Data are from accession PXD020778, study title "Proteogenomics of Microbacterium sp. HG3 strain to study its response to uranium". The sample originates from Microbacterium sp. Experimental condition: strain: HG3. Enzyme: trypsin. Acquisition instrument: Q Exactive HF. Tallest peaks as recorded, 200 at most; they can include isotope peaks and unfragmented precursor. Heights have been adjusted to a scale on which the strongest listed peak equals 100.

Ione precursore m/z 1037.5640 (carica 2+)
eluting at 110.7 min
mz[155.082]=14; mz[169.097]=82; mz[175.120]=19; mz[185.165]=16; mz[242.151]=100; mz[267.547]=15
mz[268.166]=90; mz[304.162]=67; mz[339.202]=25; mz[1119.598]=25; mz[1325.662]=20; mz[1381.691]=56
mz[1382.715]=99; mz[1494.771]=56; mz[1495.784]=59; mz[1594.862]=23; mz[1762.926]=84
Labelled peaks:
- 175.120: y(1)
- 242.151: b(3)
- 268.166: internal PAV
- 304.162: y(2)
- 339.202: internal GLAP
- 1381.691: y(13)
- 1494.771: y(14)
- 1495.784: y(14) isotope
What it could be:
  AGLAPAVIGSTITAVSVFDER (confidence 90%)
Modified residues: none | Calculated monoisotopic mass: 2073.1106 Da | Precursor neutral mass: 2073.113 Da | Residues the ladder does not order: A1-L3, A4-V7, G9-D19